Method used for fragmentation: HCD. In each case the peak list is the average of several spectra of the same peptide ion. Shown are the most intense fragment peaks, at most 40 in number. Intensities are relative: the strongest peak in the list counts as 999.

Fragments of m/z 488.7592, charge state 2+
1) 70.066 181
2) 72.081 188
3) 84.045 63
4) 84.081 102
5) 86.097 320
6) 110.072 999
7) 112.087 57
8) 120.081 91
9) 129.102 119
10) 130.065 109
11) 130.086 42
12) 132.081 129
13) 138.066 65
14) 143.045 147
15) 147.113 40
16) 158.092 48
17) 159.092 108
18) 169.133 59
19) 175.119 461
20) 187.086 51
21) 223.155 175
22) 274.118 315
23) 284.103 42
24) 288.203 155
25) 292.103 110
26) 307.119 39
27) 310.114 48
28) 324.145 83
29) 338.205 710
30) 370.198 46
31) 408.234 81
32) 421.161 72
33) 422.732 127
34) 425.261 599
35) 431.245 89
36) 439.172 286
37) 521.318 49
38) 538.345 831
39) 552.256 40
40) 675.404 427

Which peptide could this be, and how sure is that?
DWHLHLR [secure, 99%]

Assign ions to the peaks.
175.119  y_1
288.203  y_2
425.261  y_3
538.345  y_4
675.404  y_5
338.205  y_5^2+
431.245  y_6^2+
439.172  b_3
552.256  b_4
158.092  y_1-NH3
408.234  y_3-NH3
521.318  y_4-NH3
422.732  y_6-NH3^2+
284.103  b_2-H2O
421.161  b_3-H2O
274.118  a_2
324.145  int WH
86.097  imm L/I
110.072  imm H
112.087  imm R-NH3
159.092  imm W

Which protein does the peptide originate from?
Dihydroorotase (pyrC, P05020), residues 15 to 21.

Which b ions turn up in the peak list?
b3 and b4.

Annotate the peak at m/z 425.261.
The peak at m/z 425.261 is y_3: the last 3 residues (HLR), charge 1+.

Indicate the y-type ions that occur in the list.
y1, y2, y3, y4, y5 and y6.